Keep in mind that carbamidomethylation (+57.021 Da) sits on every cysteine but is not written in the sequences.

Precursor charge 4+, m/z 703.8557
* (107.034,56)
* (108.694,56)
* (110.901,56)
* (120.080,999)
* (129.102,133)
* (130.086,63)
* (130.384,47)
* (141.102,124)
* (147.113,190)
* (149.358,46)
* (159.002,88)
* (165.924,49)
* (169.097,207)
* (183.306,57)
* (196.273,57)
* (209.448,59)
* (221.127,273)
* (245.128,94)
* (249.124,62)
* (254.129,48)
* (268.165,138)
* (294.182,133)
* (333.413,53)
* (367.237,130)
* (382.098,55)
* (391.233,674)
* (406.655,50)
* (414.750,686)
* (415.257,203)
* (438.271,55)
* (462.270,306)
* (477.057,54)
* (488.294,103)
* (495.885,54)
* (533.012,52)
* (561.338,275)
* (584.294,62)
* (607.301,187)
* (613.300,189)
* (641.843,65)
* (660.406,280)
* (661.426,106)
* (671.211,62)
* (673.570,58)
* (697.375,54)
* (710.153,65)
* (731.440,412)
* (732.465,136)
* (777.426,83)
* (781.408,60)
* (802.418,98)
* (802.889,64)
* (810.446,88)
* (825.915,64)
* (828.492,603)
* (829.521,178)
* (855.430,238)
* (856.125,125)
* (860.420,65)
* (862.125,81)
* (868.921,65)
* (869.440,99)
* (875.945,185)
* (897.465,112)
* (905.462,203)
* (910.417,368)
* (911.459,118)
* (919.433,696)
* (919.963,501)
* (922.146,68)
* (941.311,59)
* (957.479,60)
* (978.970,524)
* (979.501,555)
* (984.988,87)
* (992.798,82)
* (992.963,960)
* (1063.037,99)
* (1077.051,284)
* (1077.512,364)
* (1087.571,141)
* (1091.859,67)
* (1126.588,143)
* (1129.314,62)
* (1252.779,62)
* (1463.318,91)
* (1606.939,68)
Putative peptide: TFHVREGDEQRTFFSFPAVVAPFK
Chance of being right: 90%
PTMs: none; Chemical formula: C132H190N34O35; Theoretical neutral mass: 2811.4133 Da; Precursor mass error: -7.0 ppm; Matched intensity: 54%; Protein's organism: Homo sapiens; Order not shown by the fragments: T1-F2, H3-S15
Peak assignments: 147.113 = y1, 294.182 = y2, 391.233 = y3, 462.270 = y4, 561.338 = y5, 660.406 = y6, 731.440 = y7, 828.492 = y8, 414.750 = y8++, 488.294 = y9++, 855.430 = y22+++, 249.124 = b2, 919.433 = b15++, 613.300 = b15+++, 992.963 = b16++, 129.102 = y1-H2O, 130.086 = y1-NH3, 984.988 = y17-NH3++, 910.417 = b15-H2O++, 221.127 = a2, 141.102 = int. PA-CO, 169.097 = int. PA, 245.128 = int. FP, 268.165 = int. PAV, 438.271 = int. PAVVA, 120.080 = imm. F

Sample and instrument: This sample is of Homo sapiens origin. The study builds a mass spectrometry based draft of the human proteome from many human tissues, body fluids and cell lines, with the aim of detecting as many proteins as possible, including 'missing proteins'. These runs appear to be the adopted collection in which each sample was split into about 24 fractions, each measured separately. The data were collected using HCD fragmentation.